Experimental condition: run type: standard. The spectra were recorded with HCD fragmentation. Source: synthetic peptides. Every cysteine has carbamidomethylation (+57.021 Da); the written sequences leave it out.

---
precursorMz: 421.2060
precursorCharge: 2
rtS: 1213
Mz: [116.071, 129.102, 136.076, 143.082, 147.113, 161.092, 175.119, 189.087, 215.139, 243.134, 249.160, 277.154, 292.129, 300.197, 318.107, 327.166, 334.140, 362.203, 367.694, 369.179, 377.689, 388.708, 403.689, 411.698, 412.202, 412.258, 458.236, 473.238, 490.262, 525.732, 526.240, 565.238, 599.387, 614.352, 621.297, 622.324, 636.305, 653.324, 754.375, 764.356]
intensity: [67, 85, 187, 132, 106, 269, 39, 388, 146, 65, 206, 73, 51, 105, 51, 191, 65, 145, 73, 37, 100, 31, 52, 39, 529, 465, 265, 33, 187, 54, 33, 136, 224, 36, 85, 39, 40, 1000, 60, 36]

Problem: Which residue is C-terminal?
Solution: Residue: lysine (K).

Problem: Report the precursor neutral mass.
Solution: Applying (m/z − 1.00728) × 2 yields 840.397 Da.

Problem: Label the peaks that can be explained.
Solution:
mz,ion
147.113,y1
362.203,y3
490.262,y4
653.324,y5
327.166,y5^2
754.375,y6
377.689,y6^2
189.087,b2
129.102,y1-H2O
473.238,y4-NH3
369.179,y6-NH3^2
334.140,b3-H2O
161.092,a2
412.202,p-H2O^2
292.129,int. YQ
136.076,immonium Y

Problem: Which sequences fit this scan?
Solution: STYQSQK (prob. 98%)

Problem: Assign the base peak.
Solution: The ion observed at m/z 653.324 is y5. It represents the last 5 residues (YQSQK), charge 1+.

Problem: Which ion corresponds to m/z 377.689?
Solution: m/z 377.689 is y6^2: the last 6 residues (TYQSQK), charge 2+.

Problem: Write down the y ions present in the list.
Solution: y1, y3, y4, y5 and y6.

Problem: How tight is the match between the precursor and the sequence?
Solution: The mass error is -0.4 ppm, as the calculated m/z is 421.2061.